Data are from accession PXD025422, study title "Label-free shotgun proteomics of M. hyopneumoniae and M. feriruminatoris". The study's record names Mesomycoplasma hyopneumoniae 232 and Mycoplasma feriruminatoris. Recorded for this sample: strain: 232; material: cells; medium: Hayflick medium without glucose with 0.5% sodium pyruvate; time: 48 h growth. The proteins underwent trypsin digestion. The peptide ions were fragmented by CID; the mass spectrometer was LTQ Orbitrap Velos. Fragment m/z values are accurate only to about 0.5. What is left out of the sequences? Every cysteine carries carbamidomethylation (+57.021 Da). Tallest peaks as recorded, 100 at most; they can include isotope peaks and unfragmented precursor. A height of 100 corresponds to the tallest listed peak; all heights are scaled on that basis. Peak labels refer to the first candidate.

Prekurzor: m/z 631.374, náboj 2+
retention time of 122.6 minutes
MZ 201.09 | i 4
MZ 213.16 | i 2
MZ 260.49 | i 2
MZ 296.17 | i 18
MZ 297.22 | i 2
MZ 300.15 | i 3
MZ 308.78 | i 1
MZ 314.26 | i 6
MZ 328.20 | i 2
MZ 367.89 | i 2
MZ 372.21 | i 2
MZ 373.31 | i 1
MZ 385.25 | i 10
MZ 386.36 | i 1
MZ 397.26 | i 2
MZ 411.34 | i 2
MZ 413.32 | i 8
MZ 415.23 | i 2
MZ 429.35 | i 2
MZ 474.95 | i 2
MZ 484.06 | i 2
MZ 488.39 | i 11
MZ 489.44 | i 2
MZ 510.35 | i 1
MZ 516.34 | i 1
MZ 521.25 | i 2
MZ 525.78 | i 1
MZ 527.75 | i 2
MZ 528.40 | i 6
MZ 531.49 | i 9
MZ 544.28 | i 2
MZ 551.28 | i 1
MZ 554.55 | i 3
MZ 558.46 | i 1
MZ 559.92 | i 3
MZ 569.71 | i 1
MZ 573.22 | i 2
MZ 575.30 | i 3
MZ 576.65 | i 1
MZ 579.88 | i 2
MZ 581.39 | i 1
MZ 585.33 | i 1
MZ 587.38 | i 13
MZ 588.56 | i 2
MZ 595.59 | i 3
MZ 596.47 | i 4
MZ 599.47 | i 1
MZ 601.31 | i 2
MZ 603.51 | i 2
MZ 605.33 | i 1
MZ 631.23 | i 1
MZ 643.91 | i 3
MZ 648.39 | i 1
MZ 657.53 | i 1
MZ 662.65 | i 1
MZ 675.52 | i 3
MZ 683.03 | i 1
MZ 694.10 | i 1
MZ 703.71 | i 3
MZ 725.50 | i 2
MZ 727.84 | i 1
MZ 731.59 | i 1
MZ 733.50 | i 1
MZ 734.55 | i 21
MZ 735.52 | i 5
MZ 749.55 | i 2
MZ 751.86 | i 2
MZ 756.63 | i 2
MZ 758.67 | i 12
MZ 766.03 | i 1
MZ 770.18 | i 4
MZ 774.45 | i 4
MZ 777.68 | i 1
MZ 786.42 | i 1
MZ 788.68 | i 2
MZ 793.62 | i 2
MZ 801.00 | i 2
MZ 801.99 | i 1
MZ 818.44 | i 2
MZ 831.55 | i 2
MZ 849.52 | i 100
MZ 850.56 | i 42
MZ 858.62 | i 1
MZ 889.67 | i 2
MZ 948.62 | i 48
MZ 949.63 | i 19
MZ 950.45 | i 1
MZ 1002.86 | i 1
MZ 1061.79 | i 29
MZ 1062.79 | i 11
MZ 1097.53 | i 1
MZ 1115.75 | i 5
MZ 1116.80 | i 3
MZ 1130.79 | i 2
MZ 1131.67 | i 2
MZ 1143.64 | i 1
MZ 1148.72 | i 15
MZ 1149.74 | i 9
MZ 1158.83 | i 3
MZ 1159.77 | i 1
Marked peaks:
y4	488.39
y5 +V	587.38
y6 +F	734.55
y7 +D	849.52
y8 +V	948.62
y9 +L	1061.79
y9++	531.49
y10 +S	1148.72
b2 +IS	201.09
b3 +L	314.26
b4 +V	413.32
b5 +D	528.40
b6 +F	675.52
b7 +V	774.45
b8 +D	889.67
b10 +LL	1115.75
y7-H2O	831.55
y10-NH3	1131.67
b3-H2O	296.17
b7-H2O	756.63
a4	385.25
y4 13C	489.44
y5 13C	588.56
y6 13C	735.52
y7 13C	850.56
y8 13C	949.63
y9 13C	1062.79
b10 13C	1116.80
y10 13C	1149.74
Call: ISLVDFVDLLK - 99%
Modifications: none
Intensity explained: 75%
Bond coverage: 9 of 10
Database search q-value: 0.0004
Species: Mesomycoplasma hyopneumoniae